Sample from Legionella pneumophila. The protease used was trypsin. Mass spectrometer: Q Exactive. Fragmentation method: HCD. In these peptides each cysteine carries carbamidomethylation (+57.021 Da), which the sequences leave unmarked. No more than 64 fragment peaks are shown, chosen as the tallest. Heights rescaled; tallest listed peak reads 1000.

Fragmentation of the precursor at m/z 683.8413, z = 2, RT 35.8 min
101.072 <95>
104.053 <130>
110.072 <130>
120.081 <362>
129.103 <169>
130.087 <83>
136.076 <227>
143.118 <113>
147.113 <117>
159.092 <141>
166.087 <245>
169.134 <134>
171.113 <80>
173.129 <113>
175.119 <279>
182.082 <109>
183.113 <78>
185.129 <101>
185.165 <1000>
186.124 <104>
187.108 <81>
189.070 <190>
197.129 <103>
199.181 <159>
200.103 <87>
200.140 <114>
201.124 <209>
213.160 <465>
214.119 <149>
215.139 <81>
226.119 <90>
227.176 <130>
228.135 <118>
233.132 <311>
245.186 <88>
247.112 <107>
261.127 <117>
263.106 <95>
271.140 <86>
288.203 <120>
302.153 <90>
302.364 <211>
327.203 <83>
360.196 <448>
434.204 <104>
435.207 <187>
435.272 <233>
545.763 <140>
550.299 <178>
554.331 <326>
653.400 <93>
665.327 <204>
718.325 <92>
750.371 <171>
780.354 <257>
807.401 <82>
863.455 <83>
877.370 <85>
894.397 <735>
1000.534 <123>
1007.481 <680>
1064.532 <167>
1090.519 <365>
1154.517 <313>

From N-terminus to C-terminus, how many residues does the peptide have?
The peptide has 11 residues.

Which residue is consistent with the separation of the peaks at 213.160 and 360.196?
The observed gap, 147.036, agrees with the residue mass of methionine (M) with oxidation, 147.035.

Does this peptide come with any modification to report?
Yes, it bears oxidation on M3.

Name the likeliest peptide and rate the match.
{"LVM[Oxidation]LNDDDFLR": "99%"}

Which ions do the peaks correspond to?
104.053 = immonium M | 120.081 = immonium F | 175.119 = y1 | 185.165 = a2 | 200.140 = internal-LN-CO | 213.160 = b2 | 228.135 = internal-LN | 233.132 = internal-M[Oxidation]L-CO | 247.112 = internal-VM[Oxidation] | 261.127 = internal-M[Oxidation]L | 263.106 = internal-DF | 288.203 = y2 | 360.196 = b3 | 435.272 = y3 | 550.299 = y4 | 665.327 = y5 | 780.354 = y6 | 877.370 = y7-NH3 | 894.397 = y7 | 1007.481 = y8 | 1090.519 = y9-CH4SO | 1154.517 = y9